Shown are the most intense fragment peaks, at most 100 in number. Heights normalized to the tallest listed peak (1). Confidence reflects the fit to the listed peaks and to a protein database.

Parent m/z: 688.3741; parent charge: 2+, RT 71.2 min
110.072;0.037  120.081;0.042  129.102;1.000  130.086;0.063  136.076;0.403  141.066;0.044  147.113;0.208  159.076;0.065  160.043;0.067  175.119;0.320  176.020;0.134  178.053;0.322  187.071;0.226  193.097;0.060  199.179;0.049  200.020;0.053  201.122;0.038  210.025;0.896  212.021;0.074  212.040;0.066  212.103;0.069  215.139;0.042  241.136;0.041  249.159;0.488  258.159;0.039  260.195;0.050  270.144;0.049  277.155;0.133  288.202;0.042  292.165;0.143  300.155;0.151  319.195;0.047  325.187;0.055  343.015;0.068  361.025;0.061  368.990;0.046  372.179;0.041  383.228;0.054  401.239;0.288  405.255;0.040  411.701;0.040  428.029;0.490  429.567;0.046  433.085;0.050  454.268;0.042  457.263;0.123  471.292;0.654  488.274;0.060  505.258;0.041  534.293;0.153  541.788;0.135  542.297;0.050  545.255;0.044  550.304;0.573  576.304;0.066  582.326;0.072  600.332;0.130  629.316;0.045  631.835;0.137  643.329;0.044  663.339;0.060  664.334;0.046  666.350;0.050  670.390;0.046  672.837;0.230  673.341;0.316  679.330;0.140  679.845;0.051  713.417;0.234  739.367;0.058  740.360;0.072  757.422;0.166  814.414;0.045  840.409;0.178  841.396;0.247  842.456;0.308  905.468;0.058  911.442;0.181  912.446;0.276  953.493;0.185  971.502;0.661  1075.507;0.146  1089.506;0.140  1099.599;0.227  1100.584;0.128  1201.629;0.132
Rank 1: LYKEEIEPNLK 99%
Mods: none
Theoretical neutral mass: 1374.7395 Da
Precursor error: -4.2 ppm
Explained intensity: 45%
Bonds covered: 9 of 10
Neutral mass: 1374.734 Da
Peak labels: y1-H2O+ 129.102, y1-NH3+ 130.086, Imm-Y 136.076, y1+ 147.113, a2+ 249.159, y2+ 260.195, b2+ 277.155, internal-PNL 325.187, internal-EEI 372.179, b3+ 405.255, y4-NH3+ 454.268, y4+ 471.292, b4+ 534.293, y9-NH3++ 541.788, y9++ 550.304, y5-H2O+ 582.326, y5+ 600.332, y10++ 631.835, b5+ 663.339, y6+ 713.417, y7+ 842.456, b7+ 905.468, y8-H2O+ 953.493, y8+ 971.502, y9+ 1099.599
Likely also present: GELYATYAGETAK, 2+, precursor 687.33. Ions: b2+ 187.071, b3+ 300.155, y3+ 319.195, y5+ 505.258, y7+ 739.367, y8+ 840.409, y9+ 911.442

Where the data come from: Sampled organism(s): Pseudomonas aeruginosa PAO1. Sample details: strain: PAO1; material: cell lysate; medium: iron-starvation medium. The sample was digested using trypsin. Data acquired on Q Exactive.